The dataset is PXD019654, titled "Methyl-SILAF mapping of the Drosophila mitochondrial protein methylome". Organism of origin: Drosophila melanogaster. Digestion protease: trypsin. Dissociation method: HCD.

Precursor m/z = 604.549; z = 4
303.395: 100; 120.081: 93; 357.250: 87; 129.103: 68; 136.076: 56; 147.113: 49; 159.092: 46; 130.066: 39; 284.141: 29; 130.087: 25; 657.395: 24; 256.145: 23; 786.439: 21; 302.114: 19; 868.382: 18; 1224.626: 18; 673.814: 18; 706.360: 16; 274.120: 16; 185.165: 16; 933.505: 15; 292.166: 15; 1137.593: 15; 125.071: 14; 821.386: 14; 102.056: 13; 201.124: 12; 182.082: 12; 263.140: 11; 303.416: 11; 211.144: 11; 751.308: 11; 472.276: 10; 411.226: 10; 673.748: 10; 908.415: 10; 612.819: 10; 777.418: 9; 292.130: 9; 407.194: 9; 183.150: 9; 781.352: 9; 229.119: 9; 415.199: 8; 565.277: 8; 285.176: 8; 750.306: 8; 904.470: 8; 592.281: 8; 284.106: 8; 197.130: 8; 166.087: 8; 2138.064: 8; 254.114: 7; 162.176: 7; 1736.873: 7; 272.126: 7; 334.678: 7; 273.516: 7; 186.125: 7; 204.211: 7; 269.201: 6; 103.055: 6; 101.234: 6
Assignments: 147.113 -> y1, 357.250 -> y3, 472.276 -> y4, 657.395 -> y6, 786.439 -> y7, 933.505 -> y8, 1137.593 -> y10, 1224.626 -> y11, 612.819 -> y11^2, 292.166 -> b2, 407.194 -> b3, 706.360 -> b5, 821.386 -> b6, 908.415 -> b7, 129.103 -> y1-H2O, 130.087 -> y1-NH3, 183.150 -> internal PL-CO, 186.125 -> internal GK, 201.124 -> internal LD-CO, 211.144 -> internal PL, 229.119 -> internal LD, 256.145 -> internal PW-CO, 274.120 -> internal WS, 284.141 -> internal PW, 292.130 -> internal SGF, 302.114 -> internal DW, 415.199 -> internal DWL, 102.056 -> imm. E, 120.081 -> imm. F, 136.076 -> imm. Y, 159.092 -> imm. W
Best candidate: YKDWLDSPWSGFFEGKDPLK (99%)
Mods: none; Formula: C116H159N25O32; Theoretical neutral mass: 2414.1583 Da; Intensity explained: 64%; Cleavages seen: 13 of 19; Protein match: 2-oxoglutarate dehydrogenase, mitochondrial (Ogdh1, A8JNU6); Residues: 575-594; Protein's organism: Drosophila melanogaster; Residues whose order the peaks leave open: Y1-K2, W4-L5, P8-W9, G11-F12, G15-K16, P18-L19